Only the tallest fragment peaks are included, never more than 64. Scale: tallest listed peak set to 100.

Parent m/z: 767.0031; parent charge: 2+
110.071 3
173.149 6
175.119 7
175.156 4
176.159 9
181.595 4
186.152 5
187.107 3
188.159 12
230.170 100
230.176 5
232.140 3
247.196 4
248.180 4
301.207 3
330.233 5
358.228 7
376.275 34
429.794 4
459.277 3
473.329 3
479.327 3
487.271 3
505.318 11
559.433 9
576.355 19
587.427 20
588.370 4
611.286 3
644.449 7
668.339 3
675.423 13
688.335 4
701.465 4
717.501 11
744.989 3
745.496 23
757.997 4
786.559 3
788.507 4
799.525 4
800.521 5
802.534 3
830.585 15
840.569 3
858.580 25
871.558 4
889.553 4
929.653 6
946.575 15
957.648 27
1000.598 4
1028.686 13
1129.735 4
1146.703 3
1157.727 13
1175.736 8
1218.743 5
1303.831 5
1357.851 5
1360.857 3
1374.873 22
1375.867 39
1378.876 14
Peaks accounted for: y1+ +K[TMT6plex] (376.275), y2+ +E (505.318), y3+ +A (576.355), y4+ +V (675.423), y5+ +I (788.507), y6+ +T (889.553), y7+ +G (946.575), b1+ +[TMT6plex]-K[TMT6plex] (587.427), b2+ +G (644.449), b3+ +T (745.496), b4+ +I (858.580), b4++ (429.794), b5+ +V (957.648), b5++ (479.327), b6+ +A (1028.686), b7+ +E (1157.727), b4-H2O+ (840.569), a1+ (559.433), a3+ (717.501), a4+ (830.585), a5+ (929.653), a7+ (1129.735), precursor-H2O++ (757.997), cleaved tag (230.170)
Matches:
1. [TMT6plex]-K[TMT6plex]GTIVAEK[TMT6plex]: very strong
Elemental formula: C61[13C]12H128N13[15N]3O18
Mass error: +0.7 ppm
Bonds covered: 7 of 7
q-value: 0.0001
Order taken from the database: none

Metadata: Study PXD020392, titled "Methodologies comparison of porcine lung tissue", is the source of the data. The sample derives from Sus scrofa domesticus. Digestion enzyme: trypsin. Instrument: Orbitrap Fusion Lumos, HCD.